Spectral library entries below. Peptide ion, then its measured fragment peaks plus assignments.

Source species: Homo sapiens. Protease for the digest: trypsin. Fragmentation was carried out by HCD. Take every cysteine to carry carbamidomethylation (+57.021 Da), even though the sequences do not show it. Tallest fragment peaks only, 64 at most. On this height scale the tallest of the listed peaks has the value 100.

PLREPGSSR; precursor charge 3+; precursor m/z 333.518
110.070	2	?
112.085	2	R-17 immonium
115.085	2	?
116.069	1	?
129.101	3	?
136.074	2	?
143.116	2	?
147.111	4	?
158.091	5	y_1-17
175.119	13	y_1
183.149	7	a_2
184.126	3	b_3^2
197.128	1	?
211.144	2	b_2
234.144	2	?
234.650	11	?
245.124	3	y_2-17
246.155	1	?
248.646	6	b_4^2
252.132	4	y_5^2
253.165	9	?
262.150	4	y_2
270.192	4	internal-LR
283.176	1	?
286.151	1	internal-RE
297.173	2	b_5^2
311.686	2	?
312.177	2	?
324.700	3	?
327.512	1	prec-18^3
349.182	8	y_3
350.218	2	b_3-17
367.244	3	b_3
371.239	5	?
382.207	2	?
383.215	2	?
385.698	2	y_7-18^2
386.189	4	y_7-17^2
388.194	2	y_4-18
394.703	20	y_7^2
399.235	4	internal-LRE
406.203	18	y_4
425.261	1	?
433.726	1	?
436.239	1	?
442.239	15	y_8-18^2
451.245	100	y_8^2
468.291	5	a_4
479.259	2	b_4-17
485.245	2	y_5-18
486.228	2	y_5-17
496.287	7	b_4
503.256	24	y_5
525.314	1	?
553.308	3	?
569.275	1	?
580.319	2	?
614.287	4	y_6-18
632.298	7	y_6
640.340	2	?
699.378	2	?
727.373	3	?
745.382	2	?
771.374	3	y_7-17
Match probability: 99%

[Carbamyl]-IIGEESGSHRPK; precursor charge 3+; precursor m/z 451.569
143.118	3	internal-IG-28
147.113	4	y_1
155.898	2	?
157.097	18	b_1
159.076	3	internal-GE-28
171.113	2	internal-IG
173.128	2	?
175.119	10	?
185.165	2	?
187.071	10	internal-GE
187.144	9	?
199.180	5	?
209.103	2	?
219.926	3	?
219.947	2	?
225.160	8	?
227.175	2	?
244.165	11	y_2
253.703	2	?
267.858	2	?
270.180	2	b_2
281.071	2	?
300.157	2	internal-IGE
304.144	3	?
306.133	2	?
306.700	20	?
307.145	2	?
323.707	3	?
359.219	2	?
363.203	2	?
363.690	2	?
384.710	3	y_7^2
388.870	2	?
389.199	4	?
413.224	3	?
415.555	2	?
426.142	3	?
440.223	3	y_8-18^2
449.232	9	y_8^2
469.746	3	?
500.774	3	?
513.754	9	y_9^2
514.750	3	?
533.258	12	y_10-18^2
537.325	4	y_4
542.262	100	y_10^2
549.292	4	?
562.298	3	?
563.838	13	?
568.247	3	?
589.803	4	y_11-18^2
598.803	65	y_11^2
604.297	3	?
616.279	3	?
624.355	5	y_5
681.375	15	y_6
703.865	3	?
768.411	21	y_7
781.042	3	?
840.359	4	?
879.447	3	y_8-18
897.455	10	y_8
953.453	3	?
1083.517	3	y_10
Match probability: 99%

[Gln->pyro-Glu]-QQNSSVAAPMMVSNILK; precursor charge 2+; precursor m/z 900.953
147.113	4	y_1
156.077	3	?
174.087	5	internal-NS-28
202.082	7	internal-NS
222.088	4	b_2-18
229.100	3	internal-PM
240.098	15	b_2
253.093	4	?
260.197	6	y_2
271.102	2	?
294.952	2	?
315.166	3	internal-SNI
326.145	3	a_3
337.114	5	b_3-17
354.140	50	b_3
360.140	6	internal-PMM
379.123	3	?
396.150	6	?
413.178	11	a_4
423.162	37	b_4-18
431.214	3	?
441.172	55	b_4
459.210	9	internal-PMMV
475.156	4	?
482.201	2	?
487.325	6	y_4
492.183	49	?
510.194	25	b_5-18
528.200	6	b_5
530.255	5	?
546.241	3	internal-PMMVS
563.257	4	?
564.244	3	?
574.356	21	y_5
581.268	4	?
591.252	5	?
592.235	4	?
601.288	3	?
609.261	41	b_6-18
627.274	8	b_6
660.286	4	internal-PMMVSN
662.289	3	?
663.280	2	?
673.424	7	y_6
680.295	6	b_7-18
698.310	22	b_7
745.370	3	?
751.335	2	b_8-18
756.349	2	?
769.347	4	b_8
773.367	11	?
804.468	6	y_7
837.384	3	?
844.409	3	?
869.392	3	?
886.451	4	?
915.440	4	?
935.505	2	y_8
1015.528	4	y_9-17
1032.558	100	y_9
1103.594	35	y_10
1174.632	48	y_11
1273.703	12	y_12
1360.741	6	y_13
Match probability: 99%